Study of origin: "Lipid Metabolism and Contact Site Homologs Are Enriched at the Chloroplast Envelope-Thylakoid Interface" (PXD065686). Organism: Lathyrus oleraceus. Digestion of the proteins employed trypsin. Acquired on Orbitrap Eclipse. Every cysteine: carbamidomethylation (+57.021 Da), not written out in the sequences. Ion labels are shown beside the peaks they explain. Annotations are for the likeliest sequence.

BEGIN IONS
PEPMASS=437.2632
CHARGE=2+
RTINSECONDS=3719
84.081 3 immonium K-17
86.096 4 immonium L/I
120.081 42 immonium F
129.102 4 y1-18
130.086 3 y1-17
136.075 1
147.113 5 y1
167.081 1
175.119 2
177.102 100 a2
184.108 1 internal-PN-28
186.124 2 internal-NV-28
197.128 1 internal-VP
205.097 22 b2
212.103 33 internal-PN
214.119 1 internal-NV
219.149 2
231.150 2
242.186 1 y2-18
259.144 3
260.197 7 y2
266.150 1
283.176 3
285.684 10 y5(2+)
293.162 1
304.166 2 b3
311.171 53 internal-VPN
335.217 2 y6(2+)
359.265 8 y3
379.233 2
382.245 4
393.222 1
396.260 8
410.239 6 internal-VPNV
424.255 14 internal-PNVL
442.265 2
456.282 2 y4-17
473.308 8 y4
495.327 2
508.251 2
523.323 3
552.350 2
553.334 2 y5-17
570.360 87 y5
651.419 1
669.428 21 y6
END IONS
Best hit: GFVPNVLK, confident
Elemental formula: C42H68N10O10; Monoisotopic mass: 872.5120 Da; Precursor error: -0.2 ppm; Explained intensity: 92%; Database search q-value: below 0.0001; Protein: Uncharacterized protein (KIW84_076701, A0A9D4W0K0); Residues: 332-339; Protein's organism: Pisum sativum; Precursor neutral mass: 872.512 Da; Order not fixed by the main ion series: G1-F2